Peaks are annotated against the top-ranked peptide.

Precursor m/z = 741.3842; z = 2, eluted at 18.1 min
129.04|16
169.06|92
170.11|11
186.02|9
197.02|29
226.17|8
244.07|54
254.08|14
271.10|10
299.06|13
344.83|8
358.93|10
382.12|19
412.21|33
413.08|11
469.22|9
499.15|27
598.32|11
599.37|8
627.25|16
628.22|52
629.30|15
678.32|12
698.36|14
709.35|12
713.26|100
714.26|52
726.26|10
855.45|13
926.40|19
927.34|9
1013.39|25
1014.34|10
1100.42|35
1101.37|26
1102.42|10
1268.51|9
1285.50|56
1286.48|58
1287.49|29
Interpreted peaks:
  244.07 y2+ +PK
  412.21 y4+ +PA
  499.15 y5+ +S
  598.32 y6+ +V
  726.26 y7+ +Q
  855.45 y8+ +E
  926.40 y9+ +A
  1013.39 y10+ +S
  1100.42 y11+ +S
  1285.50 y13+ +GQ
  197.02 b2+ +PV
  254.08 b3+ +G
  382.12 b4+ +Q
  469.22 b5+ +S
  627.25 b7+ +SA
  129.04 y1-H2O+
  709.35 y7-NH3+
  1268.51 y13-NH3+
  169.06 a2+
  226.17 a3+ or y2-H2O+
  413.08 y4+ 13C
  927.34 y9+ 13C
  1014.34 y10+ 13C
  1101.37 y11+ 13C
Assignment: PVGQSSAEQVSPAPK - secure
Theoretical neutral mass: 1480.7522 Da; Share of listed intensity explained: 58%; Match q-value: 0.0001; Measured neutral mass: 1480.754 Da

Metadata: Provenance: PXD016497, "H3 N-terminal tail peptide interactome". Origin (species): Xenopus laevis. Recorded for this sample: material: egg extract; extract: biotinylated H3.3 N-terminal tail peptide pull-down, streptavidin beads. Enzymatic digestion was performed using trypsin. Instrument and fragmentation method: Orbitrap Fusion, HCD. Fragment masses are of low resolution, good to about 0.5 m/z.